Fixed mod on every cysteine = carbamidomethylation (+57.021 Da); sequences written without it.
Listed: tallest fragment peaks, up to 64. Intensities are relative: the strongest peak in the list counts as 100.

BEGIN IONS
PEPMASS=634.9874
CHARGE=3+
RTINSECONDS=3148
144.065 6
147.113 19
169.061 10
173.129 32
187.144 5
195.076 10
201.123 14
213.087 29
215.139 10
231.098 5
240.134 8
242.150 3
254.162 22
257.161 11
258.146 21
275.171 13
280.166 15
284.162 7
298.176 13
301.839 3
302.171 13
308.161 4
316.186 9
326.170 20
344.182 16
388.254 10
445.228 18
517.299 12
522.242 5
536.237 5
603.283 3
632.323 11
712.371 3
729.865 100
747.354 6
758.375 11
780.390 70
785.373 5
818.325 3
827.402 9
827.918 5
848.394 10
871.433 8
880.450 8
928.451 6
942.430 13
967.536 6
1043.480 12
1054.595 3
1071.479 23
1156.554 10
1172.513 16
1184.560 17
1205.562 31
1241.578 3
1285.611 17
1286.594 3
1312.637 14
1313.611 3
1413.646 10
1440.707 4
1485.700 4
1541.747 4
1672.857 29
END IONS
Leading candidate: [Acetyl]-TSLTPRPPYTDDELQK [almost certain]
PTMs: acetylation on the N-terminus; Theoretical neutral mass: 1901.9371 Da; Precursor error: +1.7 ppm; Bond coverage: 12 of 15; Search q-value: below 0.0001; Protein's organism: Sordaria macrospora; Residues whose order the peaks leave open: P5-R6, P7-Y9
Peak annotations: 147.11 (y1 +K), 275.17 (y2 +Q), 388.25 (y3 +L), 517.30 (y4 +E), 632.32 (y5 +D), 747.35 (y6 +D), 848.39 (y7 +T), 1205.56 (y10 +PPY), 603.28 (y10++), 729.87 (y12++ +PR), 780.39 (y13++ +T), 1672.86 (y14 +L), 880.45 (y15++ +S), 144.07 (b1 +[Acetyl]-T), 231.10 (b2 +S), 344.18 (b3 +L), 445.23 (b4 +T), 257.16 (y2-H2O), 258.15 (y2-NH3), 1440.71 (y12-H2O), 1541.75 (y13-H2O), 827.92 (y14-H2O++), 871.43 (y15-H2O++), 213.09 (b2-H2O), 326.17 (b3-H2O), 316.19 (a3), 173.13 (internal SL-CO), 187.14 (internal LT-CO), 201.12 (internal SL), 215.14 (internal LT), 242.15 (internal LQ), 254.16 (internal PR), 284.16 (internal SLT-H2O), 302.17 (internal SLT)

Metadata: The material is from Sordaria macrospora. Conditions of this sample: strain: R19027 (wild type); genotype: wild type; genome: PRJNA391581; material: mycelium; time: 7 days; medium: BMM liquid medium; method: trypsin digestion, pH 8. Peptides were generated by digestion with trypsin.